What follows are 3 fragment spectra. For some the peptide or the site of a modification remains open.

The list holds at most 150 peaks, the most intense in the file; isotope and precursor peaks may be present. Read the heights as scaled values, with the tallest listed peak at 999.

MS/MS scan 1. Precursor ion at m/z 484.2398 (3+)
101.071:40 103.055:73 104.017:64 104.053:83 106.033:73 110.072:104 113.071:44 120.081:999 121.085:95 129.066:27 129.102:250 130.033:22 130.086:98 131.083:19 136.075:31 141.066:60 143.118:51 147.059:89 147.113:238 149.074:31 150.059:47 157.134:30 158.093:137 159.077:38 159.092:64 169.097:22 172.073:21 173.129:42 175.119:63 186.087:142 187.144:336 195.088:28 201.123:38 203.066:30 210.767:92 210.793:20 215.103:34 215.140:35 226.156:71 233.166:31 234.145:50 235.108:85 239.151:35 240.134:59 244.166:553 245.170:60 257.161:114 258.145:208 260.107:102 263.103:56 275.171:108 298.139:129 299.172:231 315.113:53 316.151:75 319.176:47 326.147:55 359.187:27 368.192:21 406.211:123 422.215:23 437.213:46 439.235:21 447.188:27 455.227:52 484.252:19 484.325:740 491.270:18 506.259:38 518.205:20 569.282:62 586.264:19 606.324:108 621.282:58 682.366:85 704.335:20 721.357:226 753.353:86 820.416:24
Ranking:
- NAIC[+71.0371]SAVDSLMQK | 90%
Protein: Uncharacterized protein YnbB (ynbB, P94479)
Marked peaks: 129.102 -> y1-H2O; 147.113 -> y1; 299.172 -> b3; 721.357 -> y6; 258.145 -> y2-NH3; 186.087 -> b2; 158.093 -> a2; 298.139 -> internal-DSL-H2O; 406.211 -> y3; 257.161 -> y2-H2O; 275.171 -> y2; 606.324 -> y5; 130.086 -> y1-NH3; 104.053 -> imm M; 316.151 -> internal-DSL; 101.071 -> imm Q; 447.188 -> internal-DSLM; 820.416 -> y7; 704.335 -> y6-NH3

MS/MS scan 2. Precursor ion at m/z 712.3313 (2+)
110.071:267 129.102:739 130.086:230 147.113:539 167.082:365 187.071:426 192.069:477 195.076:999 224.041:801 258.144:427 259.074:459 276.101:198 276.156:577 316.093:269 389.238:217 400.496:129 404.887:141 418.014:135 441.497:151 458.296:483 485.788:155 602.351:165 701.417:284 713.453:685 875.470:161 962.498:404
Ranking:
- QM[+15.9949]GESC[+71.0371]VNVIEK | 90%
Protein: Beta-ketoacyl-[acyl-carrier-protein] synthase III 1 (fabHA, O34746)
Marked peaks: 129.102 -> y1-H2O; 276.156 -> y2; 147.113 -> y1; 259.074 -> b2-NH3; 258.144 -> y2-H2O; 187.071 -> internal-GE; 962.498 -> y8; 701.417 -> y6; 316.093 -> b3-NH3; 130.086 -> y1-NH3; 389.238 -> y3; 276.101 -> b2; 602.351 -> y5; 875.470 -> y7

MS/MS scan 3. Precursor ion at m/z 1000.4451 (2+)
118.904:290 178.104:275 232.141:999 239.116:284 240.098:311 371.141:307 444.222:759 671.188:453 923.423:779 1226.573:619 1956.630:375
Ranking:
- QQMEEQGFVFSGTSPDGR | 60%
Marked peaks: 232.141 -> y2; 923.423 -> y9; 444.222 -> y4; 1226.573 -> y12; 240.098 -> b2-NH3; 371.141 -> b3-NH3; 239.116 -> b2-H2O

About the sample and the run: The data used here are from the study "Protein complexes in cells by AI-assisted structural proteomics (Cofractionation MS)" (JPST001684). Organism(s): Bacillus subtilis subsp. subtilis str. 168. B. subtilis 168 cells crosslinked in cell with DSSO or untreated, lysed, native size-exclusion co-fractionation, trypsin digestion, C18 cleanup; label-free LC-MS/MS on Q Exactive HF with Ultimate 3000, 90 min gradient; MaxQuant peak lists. Enzyme: trypsin.